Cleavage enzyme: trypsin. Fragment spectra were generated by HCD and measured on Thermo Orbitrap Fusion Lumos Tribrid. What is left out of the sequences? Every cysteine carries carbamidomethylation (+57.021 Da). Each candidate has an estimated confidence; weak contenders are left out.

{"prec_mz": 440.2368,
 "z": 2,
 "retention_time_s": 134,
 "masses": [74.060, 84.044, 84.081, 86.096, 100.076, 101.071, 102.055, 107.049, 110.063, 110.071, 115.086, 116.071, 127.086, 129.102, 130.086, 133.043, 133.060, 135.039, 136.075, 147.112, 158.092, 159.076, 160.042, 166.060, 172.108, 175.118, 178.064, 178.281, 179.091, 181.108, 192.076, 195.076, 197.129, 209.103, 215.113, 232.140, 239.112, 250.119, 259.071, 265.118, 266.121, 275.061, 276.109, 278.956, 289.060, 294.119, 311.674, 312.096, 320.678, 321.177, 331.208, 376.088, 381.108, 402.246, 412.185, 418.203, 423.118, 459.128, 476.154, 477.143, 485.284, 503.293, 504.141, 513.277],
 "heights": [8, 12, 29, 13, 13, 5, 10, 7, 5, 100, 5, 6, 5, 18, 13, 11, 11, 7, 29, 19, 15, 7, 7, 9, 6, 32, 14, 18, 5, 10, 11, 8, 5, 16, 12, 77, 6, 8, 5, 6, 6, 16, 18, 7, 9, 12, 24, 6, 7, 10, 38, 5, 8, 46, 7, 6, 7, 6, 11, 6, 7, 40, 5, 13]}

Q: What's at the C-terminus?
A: Arginine, i.e. R.

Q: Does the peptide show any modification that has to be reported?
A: Nope.

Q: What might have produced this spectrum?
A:
1) TYNVAVGR 98%

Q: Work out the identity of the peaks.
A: 175.118: y1+; 232.140: y2+; 331.208: y3+; 402.246: y4+; 265.118: b2+; 158.092: y1-NH3+; 215.113: y2-NH3+; 74.060: a1+; 136.075: Y immonium

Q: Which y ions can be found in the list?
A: y1, y2, y3 and y4.

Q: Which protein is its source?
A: Profilin-2 (PFN2, P35080), residues 98 to 105.

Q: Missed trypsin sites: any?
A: There are none.

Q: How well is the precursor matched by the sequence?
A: A theoretical m/z of 440.2378 puts the error at -2.2 ppm.